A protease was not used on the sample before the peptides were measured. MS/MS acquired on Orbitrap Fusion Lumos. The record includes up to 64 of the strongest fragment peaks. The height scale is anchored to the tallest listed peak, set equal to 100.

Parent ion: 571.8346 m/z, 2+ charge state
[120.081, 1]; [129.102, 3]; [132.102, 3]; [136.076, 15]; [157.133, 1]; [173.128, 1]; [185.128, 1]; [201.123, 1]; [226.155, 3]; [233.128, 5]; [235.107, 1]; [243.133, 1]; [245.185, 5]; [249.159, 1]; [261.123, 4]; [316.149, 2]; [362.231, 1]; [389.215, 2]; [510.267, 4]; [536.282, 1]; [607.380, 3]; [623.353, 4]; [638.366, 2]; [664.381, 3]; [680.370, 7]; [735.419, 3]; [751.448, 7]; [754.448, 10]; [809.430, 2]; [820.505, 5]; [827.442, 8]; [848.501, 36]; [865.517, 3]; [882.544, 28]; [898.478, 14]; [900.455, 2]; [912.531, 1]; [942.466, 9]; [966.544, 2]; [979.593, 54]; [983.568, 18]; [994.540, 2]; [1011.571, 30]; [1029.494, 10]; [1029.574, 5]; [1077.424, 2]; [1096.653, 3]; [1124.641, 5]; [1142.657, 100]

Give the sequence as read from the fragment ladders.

Since the precursor at m/z 571.8346 has charge 2+, its neutral mass is 1141.655 Da.

We read the y series from the C-terminus, starting from water plus a proton (19.018):
y1 132.102: +113.084 = L/I
y2 245.185: +113.083 = L/I
y? 607.380: +362.195 = a gap of unknown composition
y? 754.448: +147.068 = F
y? 882.544: +128.096 = K
y? 979.593: +97.049 = P
Delta mass, final y ion to intact peptide (MH+): 163.07 = Y

b fragments, read from the N-terminus, starting with one proton (1.007):
b2 261.123: +260.116 = perhaps L/I + M(+15.99), or P + Y (order unknown)
b3 389.215: +128.092 = K
b4 536.282: +147.067 = F
b5 664.381: +128.099 = K
b6 827.442: +163.061 = Y
b7 898.478: +71.036 = A
b8 1011.571: +113.093 = L/I
What remains between the final b ion and the whole peptide (MH+, less water)? 113.08 = L/I

The matched sequence, YPKFKYALL, has a theoretical mass of 1141.654 Da. Note that the steps do not separate L from I.

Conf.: 99%
Explained peaks: 132.102 -> y1 | 245.185 -> y2 | 607.380 -> y5 | 754.448 -> y6 | 882.544 -> y7 | 979.593 -> y8 | 261.123 -> b2 | 389.215 -> b3 | 536.282 -> b4 | 664.381 -> b5 | 827.442 -> b6 | 898.478 -> b7 | 1011.571 -> b8 | 865.517 -> y7-NH3 | 809.430 -> b6-H2O | 994.540 -> b8-NH3 | 233.128 -> a2 | 983.568 -> a8 | 1142.657 -> p | 157.133 -> AL-CO internal | 185.128 -> AL internal | 226.155 -> PK internal | 235.107 -> YA internal | 510.267 -> FKYA internal | 735.419 -> PKFKYA internal | 120.081 -> imm(F) | 136.076 -> imm(Y)